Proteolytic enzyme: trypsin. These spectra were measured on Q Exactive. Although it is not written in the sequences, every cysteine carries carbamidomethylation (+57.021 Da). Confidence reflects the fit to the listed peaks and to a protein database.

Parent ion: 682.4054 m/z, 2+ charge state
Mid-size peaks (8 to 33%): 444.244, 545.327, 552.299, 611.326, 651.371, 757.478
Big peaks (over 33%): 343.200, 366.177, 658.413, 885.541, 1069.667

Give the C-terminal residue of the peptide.
The residue is lysine (K).

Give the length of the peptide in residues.
Residues: 12.

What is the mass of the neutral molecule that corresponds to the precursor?
That works out to 1362.796 Da: (m/z − 1.00728) × 2.

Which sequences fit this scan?
FFALQVLEGVIK
Est. probability: 0.99

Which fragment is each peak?
366.177 = b3, 545.327 = y5, 658.413 = y6, 757.478 = y7, 885.541 = y8, 1069.667 = y10

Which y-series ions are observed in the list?
y5, y6, y7, y8 and y10.

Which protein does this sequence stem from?
Protein EXPORTIN 1A (XPO1, Q9SMV6), residues 68 to 79 (not unique: other genes encoding it, 5).

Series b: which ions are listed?
b3.

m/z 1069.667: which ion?
m/z 1069.667 is labelled y10, which refers to the last 10 residues (ALQVLEGVIK), charge 1+.